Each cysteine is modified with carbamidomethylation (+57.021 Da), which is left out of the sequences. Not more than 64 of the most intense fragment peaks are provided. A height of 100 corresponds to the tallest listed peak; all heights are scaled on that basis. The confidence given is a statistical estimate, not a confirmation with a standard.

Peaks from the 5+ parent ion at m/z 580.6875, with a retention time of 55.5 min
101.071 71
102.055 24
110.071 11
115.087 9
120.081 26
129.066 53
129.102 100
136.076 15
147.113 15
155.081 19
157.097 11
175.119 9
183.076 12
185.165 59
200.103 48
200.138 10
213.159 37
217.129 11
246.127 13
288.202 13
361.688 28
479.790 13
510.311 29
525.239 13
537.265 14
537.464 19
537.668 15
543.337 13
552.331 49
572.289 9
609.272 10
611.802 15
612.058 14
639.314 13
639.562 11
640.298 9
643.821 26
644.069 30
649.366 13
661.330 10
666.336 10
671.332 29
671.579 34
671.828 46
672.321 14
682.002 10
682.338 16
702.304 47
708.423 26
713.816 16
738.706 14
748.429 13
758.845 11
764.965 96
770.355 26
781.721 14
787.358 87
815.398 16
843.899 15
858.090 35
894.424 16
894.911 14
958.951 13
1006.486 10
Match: GAAQGATEAVKQTLGLGEHDQDNRRNY
Reliability: very strong
Modified residues: none
Chemical formula: C119H191N41O44
Precursor error: +1.5 ppm
Share of listed intensity explained: 36%
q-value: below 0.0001
Precursor neutral mass: 2898.401 Da
Order not shown by the fragments: G1-A2, G5-A6, A9-V10, K11-Q12, G17-E18, H19-D22, N23-Y27
Matched peaks:
- a2, 101.07
- immonium E, 102.06
- immonium H, 110.07
- b2, 129.07
- immonium Y, 136.08
- b3, 200.10
- y5++, 361.69
- y13+++, 525.24
- y9++, 609.27
- y17+++, 682.00
- y17+++ isotope, 682.34
- y11++, 702.30
- y19+++, 738.71
- y12++, 758.85
- y20+++, 781.72
- y13++, 787.36
- y21+++, 815.40
- y14++, 843.90
- y23+++, 858.09
- y15++, 894.42

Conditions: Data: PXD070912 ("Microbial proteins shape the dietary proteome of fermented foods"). Recorded for this sample: material: tempeh; extract: SDS lysate, S-Trap tryptic peptides. Digestion enzyme: trypsin. Spectra were recorded on Orbitrap Exploris 480 using HCD fragmentation.